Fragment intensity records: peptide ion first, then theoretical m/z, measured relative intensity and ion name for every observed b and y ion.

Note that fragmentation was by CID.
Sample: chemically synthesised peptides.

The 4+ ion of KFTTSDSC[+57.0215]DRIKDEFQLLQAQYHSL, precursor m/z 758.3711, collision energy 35
276.171 4 b2
356.193 6 y3
359.680 1 y6^2+
423.709 2 y7^2+
480.251 5 y8^2+
519.256 11 y4
536.793 3 y9^2+
561.926 1 b14^3+
599.761 5 b10^2+
600.822 3 y10^2+
611.656 6 y15^3+
647.315 20 y5
653.635 13 b16^3+
656.304 17 b11^2+
663.690 4 y16^3+
674.356 4 y11^2+
680.325 17 b6
691.330 16 b17^3+
702.032 3 y17^3+
718.352 50 y6
720.351 27 b12^2+
729.025 31 b18^3+
738.878 4 y12^2+
767.357 4 b7
771.711 15 b19^3+
777.865 18 b13^2+
784.386 23 y19^3+
795.390 8 b20^3+
796.391 18 y13^2+
822.729 1 y20^3+
838.076 15 b21^3+
842.386 8 b14^2+
846.410 45 y7
851.739 3 y21^3+
860.439 6 y14^2+
885.422 5 y22^3+
892.431 14 b22^3+
915.920 12 b15^2+
916.981 6 y15^2+
919.105 21 y23^3+
927.388 1 b8
938.117 8 b23^3+
959.495 33 y8
967.128 2 b24^3+
968.127 100 y24^3+
979.949 18 b16^2+
995.031 1 y16^2+
1036.491 34 b17^2+
1042.415 4 b9
1072.579 14 y9
1093.033 20 b18^2+
1157.063 3 b19^2+
1192.581 4 b20^2+
1200.637 2 y10
1256.610 1 b21^2+

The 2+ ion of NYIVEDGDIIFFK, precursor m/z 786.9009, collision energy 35
278.114 15 b2
294.181 6 y2
391.198 57 b3
391.726 5 y6^2+
441.250 30 y3
490.266 15 b4
554.334 18 y4
591.806 2 y10^2+
619.309 7 b5
648.348 4 y11^2+
667.418 5 y5
729.879 3 y12^2+
734.336 9 b6
839.466 19 y7
906.384 3 b8
954.493 29 y8
1019.468 11 b9
1083.536 69 y9
1132.552 26 b10
1182.604 100 y10
1279.620 9 b11
1295.688 39 y11
1426.689 7 b12

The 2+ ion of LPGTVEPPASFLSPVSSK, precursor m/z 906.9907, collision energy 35
321.177 3 y3
369.213 2 b4
420.245 3 y4
468.282 4 b5
517.298 9 y5
597.324 16 b6
604.330 4 y6
608.832 6 y12^2+
694.377 1 b7
717.414 4 y7
773.412 2 y15^2+
791.430 2 b8
850.449 13 y17^2+
862.467 6 b9
864.483 4 y8
949.499 2 b10
951.515 5 y9
1022.552 2 y10
1096.567 3 b11
1119.604 6 y11
1209.651 3 b12
1216.657 100 y12
1296.683 9 b13
1345.700 22 y13
1444.768 7 y14
1492.805 3 b15
1602.837 3 y16
1666.869 1 b17

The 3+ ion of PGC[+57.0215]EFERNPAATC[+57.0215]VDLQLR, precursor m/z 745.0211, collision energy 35
288.203 10 y2
315.112 10 b3
372.224 9 y6^2+
416.262 15 y3
438.687 5 b7^2+
444.155 15 b4
452.239 5 y7^2+
495.709 24 b8^2+
502.763 12 y8^2+
529.346 100 y4
538.282 6 y9^2+
544.235 18 b9^2+
573.800 3 y10^2+
579.753 99 b10^2+
591.223 9 b5
615.272 86 b11^2+
622.327 20 y11^2+
644.373 69 y5
665.796 36 b12^2+
679.348 7 y12^2+
720.266 12 b6
757.399 24 y13^2+
795.345 22 b14^2+
821.920 11 y14^2+
852.859 42 b15^2+
876.367 16 b7
895.454 38 y15^2+
903.472 65 y7
909.401 12 b16^2+
959.976 28 y16^2+
973.430 21 b17^2+
990.410 30 b8
1004.519 78 y8
1029.972 20 b18^2+
1039.991 12 y17^2+
1068.502 28 y18^2+
1075.556 77 y9
1087.463 3 b9
1146.594 6 y10
1158.500 18 b10
1229.537 19 b11
1243.646 7 y11
1330.584 6 b12

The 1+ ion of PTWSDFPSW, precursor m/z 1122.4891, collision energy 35
385.187 2 b3
389.182 20 y3
472.219 7 b4
536.250 18 y4
587.246 19 b5
651.277 2 y5
734.314 100 b6
738.309 5 y6
831.367 7 b7
918.399 23 b8
924.389 20 y7

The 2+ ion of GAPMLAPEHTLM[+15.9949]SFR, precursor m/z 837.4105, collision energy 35
357.159 3 b4
409.219 2 y3
454.226 1 y7^2+
470.243 10 b5
541.280 26 b6
556.255 2 y4
567.274 8 y9^2+
602.793 10 y10^2+
638.333 1 b7
659.335 8 y11^2+
669.339 3 y5
750.355 1 b14^2+
767.376 2 b8
770.387 6 y6
773.381 81 y13^2+
808.900 3 y14^2+
904.435 3 b9
907.445 7 y7
1005.482 1 b10
1036.488 2 y8
1118.566 2 b11
1133.541 100 y9
1204.578 29 y10
1265.602 2 b12
1317.662 5 y11
1448.703 1 y12

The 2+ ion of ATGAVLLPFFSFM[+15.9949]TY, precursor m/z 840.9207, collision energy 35
283.129 4 y2
301.151 2 b4
400.219 6 b5
513.303 30 b6
577.233 2 y4
626.387 100 b7
664.265 6 y5
723.440 6 b8
811.333 5 y6
870.508 5 b9
1017.577 10 b10
1055.454 65 y8
1104.609 5 b11
1168.538 12 y9
1251.677 5 b12
1281.622 3 y10
1380.691 2 y11
1398.713 3 b13

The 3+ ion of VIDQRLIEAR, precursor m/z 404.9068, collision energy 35
213.160 8 b2
246.156 2 y2
328.187 3 b3
375.199 3 y3
443.267 16 y7^2+
488.283 2 y4
500.780 100 y8^2+
557.322 8 y9^2+

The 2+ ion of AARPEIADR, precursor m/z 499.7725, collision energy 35
175.119 35 y1
290.146 2 y2
299.183 22 b3
350.685 5 y6^2+
361.183 3 y3
396.235 1 b4
428.735 3 y7^2+
464.254 2 y8^2+
474.267 22 y4
525.278 21 b5
603.310 2 y5
638.362 9 b6
700.362 65 y6
709.399 11 b7
824.426 100 b8

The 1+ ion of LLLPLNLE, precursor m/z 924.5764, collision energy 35
375.187 1 y3
437.312 3 b4
550.396 5 b5
585.324 100 y5
664.439 16 b6
698.408 33 y6
777.523 29 b7

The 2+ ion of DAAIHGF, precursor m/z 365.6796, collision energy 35
166.086 4 y1
187.071 47 b2
223.108 2 y2
237.129 2 y4^2+
258.108 25 b3
272.648 3 y5^2+
308.166 4 y6^2+
360.167 9 y3
473.251 52 y4
508.251 2 b5
544.288 100 y5
565.273 3 b6

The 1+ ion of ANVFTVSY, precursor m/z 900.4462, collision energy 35
285.156 4 b3
368.182 22 y3
432.224 11 b4
469.229 4 y4
533.272 18 b5
616.298 16 y5
632.340 100 b6
715.366 2 y6
719.372 51 b7

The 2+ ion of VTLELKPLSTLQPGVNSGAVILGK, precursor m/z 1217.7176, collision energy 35
430.302 5 y4
443.250 4 b4
529.371 4 y5
556.334 6 b5
600.408 3 y6
620.356 9 y13^2+
657.429 3 y7
662.398 1 b12^2+
684.429 7 b6
710.924 3 b13^2+
739.435 2 b14^2+
744.461 6 y8
770.938 2 y16^2+
781.482 5 b7
788.969 3 b15^2+
827.480 1 y17^2+
845.991 2 b16^2+
858.504 8 y9
876.007 6 y18^2+
889.507 5 b17^2+
894.566 7 b8
940.054 4 y19^2+
953.536 4 b19^2+
957.573 12 y10
981.598 8 b9
996.596 8 y20^2+
1003.070 2 b20^2+
1014.594 4 y11
1059.612 4 b21^2+
1061.118 7 y21^2+
1082.646 8 b10
1111.647 100 y12
1117.660 11 y22^2+
1144.665 3 b23^2+
1168.183 4 y23^2+
1195.730 36 b11
1239.706 5 y13
1323.788 49 b12
1352.790 9 y14
1420.841 4 b13
1453.837 10 y15
1477.862 2 b14
1540.869 9 y16
1576.931 10 b15
1653.953 3 y17
1690.974 3 b16
1751.006 78 y18
1778.006 4 b17
1879.101 8 y19
1906.064 3 b19
1992.185 1 y20